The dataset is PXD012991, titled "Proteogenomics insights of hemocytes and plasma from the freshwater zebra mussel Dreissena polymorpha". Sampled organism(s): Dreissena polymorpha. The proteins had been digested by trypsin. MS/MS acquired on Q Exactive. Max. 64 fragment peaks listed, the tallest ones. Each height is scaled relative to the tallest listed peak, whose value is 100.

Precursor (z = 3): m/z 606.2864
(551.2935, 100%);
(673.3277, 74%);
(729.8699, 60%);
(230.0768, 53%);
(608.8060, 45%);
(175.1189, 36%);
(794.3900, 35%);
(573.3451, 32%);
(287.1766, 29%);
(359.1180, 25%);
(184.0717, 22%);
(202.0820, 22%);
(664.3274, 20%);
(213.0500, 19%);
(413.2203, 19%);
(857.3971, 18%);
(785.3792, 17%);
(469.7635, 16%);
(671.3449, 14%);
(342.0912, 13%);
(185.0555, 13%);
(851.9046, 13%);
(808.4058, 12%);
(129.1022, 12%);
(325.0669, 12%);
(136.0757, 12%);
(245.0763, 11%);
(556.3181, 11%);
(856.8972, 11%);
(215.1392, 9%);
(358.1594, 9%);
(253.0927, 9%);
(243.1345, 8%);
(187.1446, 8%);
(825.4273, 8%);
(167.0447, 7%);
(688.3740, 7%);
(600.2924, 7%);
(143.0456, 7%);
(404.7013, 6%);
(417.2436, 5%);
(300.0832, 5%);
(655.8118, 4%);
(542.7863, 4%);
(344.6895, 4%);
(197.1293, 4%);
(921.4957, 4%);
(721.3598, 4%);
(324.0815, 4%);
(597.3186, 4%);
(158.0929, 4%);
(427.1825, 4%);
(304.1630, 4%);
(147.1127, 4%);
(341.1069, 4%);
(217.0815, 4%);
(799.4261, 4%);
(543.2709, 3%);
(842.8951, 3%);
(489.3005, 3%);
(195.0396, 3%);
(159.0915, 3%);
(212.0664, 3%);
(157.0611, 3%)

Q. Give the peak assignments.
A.
- 136.0757: Imm-Y
- 158.0929: y1-NH3
- 175.1189: y1
- 202.0820: a2
- 212.0664: b2-H2O
- 213.0500: b2-NH3
- 215.1392: int. EL-CO
- 217.0815: int. DE-CO
- 230.0768: b2
- 243.1345: int. EL
- 245.0763: int. DE
- 253.0927: int. HD
- 287.1766: y4^2+
- 304.1630: y2
- 341.1069: b3-H2O
- 342.0912: b3-NH3
- 344.6895: y5^2+
- 358.1594: int. DEL
- 359.1180: b3
- 413.2203: y6^2+
- 469.7635: y7^2+
- 551.2935: y8^2+
- 556.3181: y4-NH3
- 573.3451: y4
- 608.8060: y9^2+
- 664.3274: y10-H2O^2+
- 671.3449: y5-NH3
- 673.3277: y10^2+
- 688.3740: y5
- 721.3598: y11-NH3^2+
- 729.8699: y11^2+
- 785.3792: y12-H2O^2+
- 794.3900: y12^2+
- 808.4058: y6-NH3
- 825.4273: y6
- 842.8951: y13-H2O^2+
- 851.9046: y13^2+
- 921.4957: y7-NH3

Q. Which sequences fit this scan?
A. NDELEDYLHDIRER [very high]

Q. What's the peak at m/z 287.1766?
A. Ion: y4^2+. m/z: 287.1766. Corresponds to the last 4 residues (IRER), charge 2+.

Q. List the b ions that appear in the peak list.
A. b2 and b3.

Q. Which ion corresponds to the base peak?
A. At m/z 551.2935: y8^2+, corresponding to the last 8 residues (YLHDIRER), charge 2+.

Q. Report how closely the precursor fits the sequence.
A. With a calculated m/z of 606.2869, the error comes to -0.8 ppm.